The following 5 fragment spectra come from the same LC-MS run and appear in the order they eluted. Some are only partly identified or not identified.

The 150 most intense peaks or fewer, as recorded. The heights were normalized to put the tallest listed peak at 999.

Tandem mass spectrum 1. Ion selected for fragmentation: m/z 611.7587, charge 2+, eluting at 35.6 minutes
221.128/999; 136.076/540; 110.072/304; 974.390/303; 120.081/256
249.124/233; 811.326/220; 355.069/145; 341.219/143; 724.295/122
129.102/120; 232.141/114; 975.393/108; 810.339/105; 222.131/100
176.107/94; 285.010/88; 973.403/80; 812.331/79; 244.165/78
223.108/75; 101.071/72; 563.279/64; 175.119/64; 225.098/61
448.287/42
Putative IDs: none found

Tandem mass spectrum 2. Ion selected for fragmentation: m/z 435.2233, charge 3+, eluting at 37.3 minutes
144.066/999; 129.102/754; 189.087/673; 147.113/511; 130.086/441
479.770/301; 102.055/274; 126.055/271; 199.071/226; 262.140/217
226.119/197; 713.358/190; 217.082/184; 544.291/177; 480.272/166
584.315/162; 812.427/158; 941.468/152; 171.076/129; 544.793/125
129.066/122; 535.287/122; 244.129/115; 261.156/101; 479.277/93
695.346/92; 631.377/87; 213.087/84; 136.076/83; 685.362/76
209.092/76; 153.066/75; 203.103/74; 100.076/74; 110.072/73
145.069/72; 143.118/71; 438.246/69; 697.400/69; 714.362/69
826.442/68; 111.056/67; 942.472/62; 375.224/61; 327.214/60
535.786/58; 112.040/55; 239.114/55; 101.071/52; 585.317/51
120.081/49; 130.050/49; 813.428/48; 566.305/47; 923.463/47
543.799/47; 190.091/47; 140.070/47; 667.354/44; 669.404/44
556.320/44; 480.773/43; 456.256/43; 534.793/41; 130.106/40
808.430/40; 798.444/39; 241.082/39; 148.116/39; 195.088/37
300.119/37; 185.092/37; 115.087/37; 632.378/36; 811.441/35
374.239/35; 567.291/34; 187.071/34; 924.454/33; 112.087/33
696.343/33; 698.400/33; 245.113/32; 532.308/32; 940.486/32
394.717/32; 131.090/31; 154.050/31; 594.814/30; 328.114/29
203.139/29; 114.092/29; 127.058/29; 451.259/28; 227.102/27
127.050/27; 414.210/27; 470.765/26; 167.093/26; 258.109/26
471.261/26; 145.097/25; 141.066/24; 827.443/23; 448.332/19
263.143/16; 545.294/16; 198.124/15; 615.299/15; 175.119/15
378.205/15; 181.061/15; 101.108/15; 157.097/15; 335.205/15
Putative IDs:
* DTEGLRQELN[Deamidated]K - very strong, 98%
Calculated mass: 1302.6416 Da
Matched intensity: 48%
Source protein: Apolipoprotein A-I (APOA1, A0A9L0RR06)
Residues: 101-111
Ions assigned: Imm-Q 101.071, Imm-K 101.108, Imm-E 102.055, Imm-R-NH3 112.087, y1-H2O 129.102, y1-NH3 130.086, y1-H2O isotope 130.106, y1-NH3 isotope 131.090, y1 147.113, y1 isotope 148.116, a2 189.087, a2 isotope 190.091, b2-H2O 199.071, b2 217.082, y2-H2O 244.129, y2-NH3 245.113, y2 262.140, y2 isotope 263.143, internal-GLR 327.214, b3-H2O 328.114, y3 375.224, y6++ 394.717, internal-RQE 414.210, y7++ 451.259, internal-EGLR 456.256, y8-H2O++ 470.765, y8-NH3++ 471.261, y8++ 479.770, y8++ isotope 480.272, y8++ 2nd isotope 480.773, y9-H2O++ 535.287, y9-H2O++ isotope 535.786, y9++ 544.291, y9++ isotope 544.793, y9++ 2nd isotope 545.294, y10++ 594.814, y5-NH3 615.299

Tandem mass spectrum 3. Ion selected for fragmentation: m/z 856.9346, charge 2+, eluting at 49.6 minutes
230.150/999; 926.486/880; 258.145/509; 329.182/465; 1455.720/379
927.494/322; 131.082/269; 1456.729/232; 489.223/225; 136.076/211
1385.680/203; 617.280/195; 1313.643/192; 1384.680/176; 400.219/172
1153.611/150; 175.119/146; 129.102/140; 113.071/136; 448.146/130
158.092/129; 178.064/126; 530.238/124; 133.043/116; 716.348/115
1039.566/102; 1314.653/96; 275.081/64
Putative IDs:
* [Carbamidomethyl]-TVAAC[Carbamidomethyl]NLPIVQGPC[Carbamidomethyl]R - weak, 60%
Ions assigned: a1 131.082, Imm-C(cam) 133.043, y1-NH3 158.092, y1 175.119, a2 230.150, b2 258.145, internal-C[Carbamidomethyl]N 275.081, b3 329.182, b4 400.219, y4 489.223, y5 617.280, y6 716.348, y8 926.486, y8 isotope 927.494, y9 1039.566, y10 1153.611, y11 1313.643, y11 isotope 1314.653, y12 1384.680, y12 isotope 1385.680, y13 1455.720, y13 isotope 1456.729

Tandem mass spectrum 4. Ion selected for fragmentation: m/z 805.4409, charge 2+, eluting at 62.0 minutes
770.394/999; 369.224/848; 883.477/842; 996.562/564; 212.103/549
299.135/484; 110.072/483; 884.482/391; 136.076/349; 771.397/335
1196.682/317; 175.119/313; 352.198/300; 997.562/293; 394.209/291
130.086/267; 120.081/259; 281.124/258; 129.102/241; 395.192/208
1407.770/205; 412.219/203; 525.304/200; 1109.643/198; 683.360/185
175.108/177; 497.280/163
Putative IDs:
* TTPNSLLISWQPPR - very strong, 99%
Calculated mass: 1608.8624 Da
Matched intensity: 79%
Source protein: Fibronectin (FN1, Q28377)
Residues: 2005-2018
Ions assigned: a2 175.108, y1 175.119, internal-PN 212.103, internal-PNS-H2O 281.124, internal-PNS 299.135, y3-NH3 352.198, y3 369.224, internal-PNSL 412.219, y4 497.280, internal-PNSLL 525.304, y5 683.360, y6 770.394, y6 isotope 771.397, y7 883.477, y7 isotope 884.482, y8 996.562, y8 isotope 997.562, y9 1109.643, y10 1196.682, y12 1407.770

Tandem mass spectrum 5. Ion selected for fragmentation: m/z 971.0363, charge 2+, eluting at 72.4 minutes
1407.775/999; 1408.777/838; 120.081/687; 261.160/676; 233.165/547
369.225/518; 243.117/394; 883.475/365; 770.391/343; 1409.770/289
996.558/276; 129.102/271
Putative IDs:
* FLATTPNSLLISWQPPR - strong, 90%
Calculated mass: 1940.0520 Da
Matched intensity: 89%
Source protein: Fibronectin (FN1, Q28377)
Residues: 2002-2018
Ions assigned: Imm-F 120.081, a2 233.165, b2 261.160, y3 369.225, y6 770.391, y7 883.475, y8 996.558, y12 1407.775, y12 isotope 1408.777, y12 2nd isotope 1409.770

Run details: organism=Equus caballus. Sample details: material: synovial fluid; extract: ProteoMiner depleted. For digestion, trypsin was used. Mass spectrometer: Q Exactive.